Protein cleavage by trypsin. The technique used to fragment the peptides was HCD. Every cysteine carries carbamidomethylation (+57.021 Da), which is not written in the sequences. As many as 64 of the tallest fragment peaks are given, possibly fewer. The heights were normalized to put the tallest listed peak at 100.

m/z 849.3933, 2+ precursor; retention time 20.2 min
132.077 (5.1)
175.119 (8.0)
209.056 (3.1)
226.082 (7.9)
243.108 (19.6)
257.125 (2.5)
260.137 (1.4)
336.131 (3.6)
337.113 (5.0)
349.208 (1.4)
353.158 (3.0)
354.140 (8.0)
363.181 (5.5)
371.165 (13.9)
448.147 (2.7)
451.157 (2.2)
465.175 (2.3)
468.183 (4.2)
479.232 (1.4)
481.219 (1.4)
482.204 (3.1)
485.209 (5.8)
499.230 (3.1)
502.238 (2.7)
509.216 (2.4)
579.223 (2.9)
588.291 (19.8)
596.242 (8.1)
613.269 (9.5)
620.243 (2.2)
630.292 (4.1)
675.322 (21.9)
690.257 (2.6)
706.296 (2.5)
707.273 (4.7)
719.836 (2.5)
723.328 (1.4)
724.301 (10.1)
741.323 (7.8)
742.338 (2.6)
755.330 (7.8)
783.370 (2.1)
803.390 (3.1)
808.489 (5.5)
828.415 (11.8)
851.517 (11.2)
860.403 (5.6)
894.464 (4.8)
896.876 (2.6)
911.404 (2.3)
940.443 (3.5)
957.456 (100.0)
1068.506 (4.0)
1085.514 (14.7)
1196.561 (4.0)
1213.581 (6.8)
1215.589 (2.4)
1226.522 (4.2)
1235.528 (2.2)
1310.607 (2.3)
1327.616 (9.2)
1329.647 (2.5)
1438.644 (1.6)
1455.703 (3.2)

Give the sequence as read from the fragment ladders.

Precursor m/z 849.3933 at 2+ works out to 1696.772 Da neutral mass.

From a start of water plus a proton (19.018), the y ions read from the C-terminal end:
y1 175.119: +156.101 = R
y3 363.181: +188.062 = a gap (could be G + M, or S + T, in either order)
y5 588.291: +225.110 = a gap (could be P + Q, in either order)
y6 675.322: +87.031 = S
y7 803.390: +128.068 = Q
y8 860.403: +57.013 = G
y9 957.456: +97.053 = P
y10 1085.514: +128.058 = Q
y11 1213.581: +128.067 = Q
y12 1327.616: +114.035 = N
Last y -> MH+ (whole peptide): 370.16 = an unread stretch

b series (read from the N-terminus; start 1.007, a proton):
b2 243.108: +242.101 = a gap (could be N + Q, in either order)
b3 371.165: +128.057 = Q
b4 485.209: +114.044 = N
b5 613.269: +128.060 = Q
b6 741.323: +128.054 = Q

Together the steps give {242.101}QNQQPGQS{225.110}{188.062}R, with each open stretch written as its mass.

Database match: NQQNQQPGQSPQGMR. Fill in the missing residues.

242.101: NQ, 242.102 by calculation
225.110: PQ, 225.111 by calculation
188.062: GM, 188.062 by calculation
Total: 1696.770 Da calculated, 1696.772 Da from the precursor.

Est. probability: 99%
Annotated peaks:
- y1, 175.12
- b2-NH3, 226.08
- b2, 243.11
- int. QQ, 257.13
- b3-H2O, 353.16
- b3-NH3, 354.14
- y3, 363.18
- b3, 371.17
- b4-NH3, 468.18
- y9^2, 479.23
- b4, 485.21
- y5, 588.29
- b5-NH3, 596.24
- b5, 613.27
- y6, 675.32
- b6-NH3, 724.30
- b6, 741.32
- y14-H2O^2, 783.37
- y7, 803.39
- y8, 860.40
- y9, 957.46
- y10, 1085.51
- y11, 1213.58
- y12, 1327.62
- y13-NH3, 1438.64